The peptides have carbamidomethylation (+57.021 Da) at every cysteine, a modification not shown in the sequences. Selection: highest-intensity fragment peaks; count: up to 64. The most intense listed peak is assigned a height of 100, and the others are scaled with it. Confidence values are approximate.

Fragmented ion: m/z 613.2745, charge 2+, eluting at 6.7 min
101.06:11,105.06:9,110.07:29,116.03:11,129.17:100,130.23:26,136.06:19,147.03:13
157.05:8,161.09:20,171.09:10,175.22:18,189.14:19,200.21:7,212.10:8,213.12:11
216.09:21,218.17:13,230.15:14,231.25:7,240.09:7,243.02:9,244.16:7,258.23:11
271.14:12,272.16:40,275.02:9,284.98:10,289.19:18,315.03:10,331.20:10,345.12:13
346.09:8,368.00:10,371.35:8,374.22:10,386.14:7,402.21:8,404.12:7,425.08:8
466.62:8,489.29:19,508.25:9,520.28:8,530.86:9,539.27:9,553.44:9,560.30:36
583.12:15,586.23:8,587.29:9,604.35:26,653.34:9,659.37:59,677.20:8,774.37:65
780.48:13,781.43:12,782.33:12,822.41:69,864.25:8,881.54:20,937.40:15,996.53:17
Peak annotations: 175.22: y1 +R; 489.29: y3 +WQ; 677.20: y5 +TS; 774.37: y6 +P; 937.40: y7 +Y; 289.19: b2 +QC; 157.05: y1-18; 271.14: b2-18; 272.16: b2-17; 101.06: a1; 604.35: precursor-18^2+; 136.06: imm. Y
Sequence: QCYPTSWQR (prob. 99%)
Modifications: only the fixed ones
Molecular formula: C53H76N16O16S
Calculated mass: 1224.5346 Da
Mass error: -0.1 ppm
Share of listed intensity explained: 24%
Cleavages seen: 5 of 8

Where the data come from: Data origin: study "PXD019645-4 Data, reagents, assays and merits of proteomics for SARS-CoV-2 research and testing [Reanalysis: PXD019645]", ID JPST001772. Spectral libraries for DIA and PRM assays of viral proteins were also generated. Protease for the digest: trypsin. Analysis was carried out on Orbitrap Fusion Lumos. The fragment scans are low resolution (about ±0.5 m/z).